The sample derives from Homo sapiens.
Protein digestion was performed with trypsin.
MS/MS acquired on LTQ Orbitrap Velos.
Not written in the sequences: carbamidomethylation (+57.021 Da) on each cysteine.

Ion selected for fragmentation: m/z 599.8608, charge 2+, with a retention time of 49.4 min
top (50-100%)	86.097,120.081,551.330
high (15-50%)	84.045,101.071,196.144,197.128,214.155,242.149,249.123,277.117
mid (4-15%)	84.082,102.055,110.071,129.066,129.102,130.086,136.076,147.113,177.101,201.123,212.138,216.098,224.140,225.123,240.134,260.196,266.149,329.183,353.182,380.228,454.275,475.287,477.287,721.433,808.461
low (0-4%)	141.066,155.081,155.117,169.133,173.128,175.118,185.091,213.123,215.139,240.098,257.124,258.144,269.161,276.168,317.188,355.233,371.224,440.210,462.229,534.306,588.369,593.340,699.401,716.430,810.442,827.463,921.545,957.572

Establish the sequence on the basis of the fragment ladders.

The uncharged mass of the precursor at m/z 599.8608 (2+) is 1197.707 Da.

y fragments, read from the C-terminus, starting with one water and one proton (19.018):
y1 147.113: +128.095 = K
y2 260.196: +113.083 = L/I
y4 475.287: +215.091 = possibly N + T, or Q + S
y5 588.369: +113.082 = L/I
y6 716.430: +128.061 = Q
y8 957.572: +241.142 = possibly L/I + Q
MH+ exceeds the last y ion by 241.14, corresponding to possibly L/I + Q

b ladder from the N-terminus, baseline proton = 1.007:
b2 242.149: +241.142 = possibly L/I + Q
b3 355.233: +113.084 = L/I

Given the precursor mass, the b ion at 355.233 and the y ion at 716.430 break bonds that are 128.06 apart: Q

So far the sequence reads <241.142>LQQL<215.091>LK, with masses in place of the unread parts. Any L could be I.

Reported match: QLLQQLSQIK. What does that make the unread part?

QL weighs 241.143, for the gap of 241.142.
SQ weighs 215.091, for the gap of 215.091.
Whole peptide: calculated 1197.708 Da, measured 1197.707.

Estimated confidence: 0.99
Interpreted peaks: Q-NH3 immonium (84.045), K-NH3 immonium (84.082), L/I immonium (86.097), a1+ (101.071), y1-H2O+ (129.102), y1-NH3+ (130.086), y1+ (147.113), a2+ (214.155), b2-H2O+ (224.140), b2-NH3+ (225.123), b2+ (242.149), y2+ (260.196), int. QLS (329.183), b3+ (355.233), y3-NH3+ (371.224), y4+ (475.287), y5+ (588.369), b5-H2O+ (593.340), y6-NH3+ (699.401), y6+ (716.430), y7-NH3+ (827.463), y8+ (957.572)